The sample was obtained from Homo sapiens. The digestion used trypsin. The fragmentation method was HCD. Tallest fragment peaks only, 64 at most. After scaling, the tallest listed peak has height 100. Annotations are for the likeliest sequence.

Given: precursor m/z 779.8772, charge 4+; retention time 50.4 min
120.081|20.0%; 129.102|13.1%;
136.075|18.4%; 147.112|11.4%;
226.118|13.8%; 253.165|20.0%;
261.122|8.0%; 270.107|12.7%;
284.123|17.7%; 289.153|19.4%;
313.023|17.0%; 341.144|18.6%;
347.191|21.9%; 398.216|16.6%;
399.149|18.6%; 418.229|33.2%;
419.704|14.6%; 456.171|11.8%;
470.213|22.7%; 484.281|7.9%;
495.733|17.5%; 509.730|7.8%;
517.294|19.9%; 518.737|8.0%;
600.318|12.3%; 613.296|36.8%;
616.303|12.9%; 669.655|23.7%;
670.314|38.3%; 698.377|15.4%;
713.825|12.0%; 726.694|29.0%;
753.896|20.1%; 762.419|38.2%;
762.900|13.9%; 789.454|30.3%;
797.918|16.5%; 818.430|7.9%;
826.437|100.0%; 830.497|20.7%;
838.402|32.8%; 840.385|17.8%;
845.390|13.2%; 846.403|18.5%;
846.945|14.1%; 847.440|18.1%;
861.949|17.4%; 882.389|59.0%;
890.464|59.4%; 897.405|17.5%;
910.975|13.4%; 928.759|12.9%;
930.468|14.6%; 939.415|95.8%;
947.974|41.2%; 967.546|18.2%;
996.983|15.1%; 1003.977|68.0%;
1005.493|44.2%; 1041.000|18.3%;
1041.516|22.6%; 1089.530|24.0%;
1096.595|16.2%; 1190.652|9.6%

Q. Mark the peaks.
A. 147.11 y1 | 347.19 y3 | 418.23 y4 | 517.29 y5 | 830.50 y8 | 967.55 y9 | 484.28 y9++ | 1096.60 y10 | 698.38 y13++ | 762.42 y14++ | 797.92 y15++ | 826.44 y16++ | 861.95 y17++ | 890.46 y18++ | 947.97 y19++ | 1005.49 y20++ | 1041.00 y21++ | 1089.53 y22++ | 726.69 y22+++ | 613.30 b5 | 670.31 b6 | 882.39 b8 | 939.42 b9 | 470.21 b9++ | 518.74 b10++ | 129.10 y1-H2O | 753.90 y14-NH3++ | 996.98 y20-NH3++ | 509.73 b10-H2O++ | 226.12 GPA internal | 270.11 DGP internal | 284.12 PAD internal | 341.14 DGPA internal | 399.15 PADD internal | 456.17 PADDG internal

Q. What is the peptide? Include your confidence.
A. [Acetyl]-LREGDGPDGPADDGAGAQADLEHSLLVAAEK (0.99)

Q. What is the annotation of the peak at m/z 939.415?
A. The ion at m/z 939.415 is b9, corresponding to the first 9 residues (LREGDGPDG), charge 1+.

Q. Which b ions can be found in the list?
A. b5, b6, b8, b9 and b10.

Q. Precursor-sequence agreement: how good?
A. The calculated m/z comes out at 779.8746, for an error of +3.3 ppm.

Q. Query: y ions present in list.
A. y1, y3, y4, y5, y8, y9, y10, y13, y14, y15, y16, y17, y18, y19, y20, y21 and y22.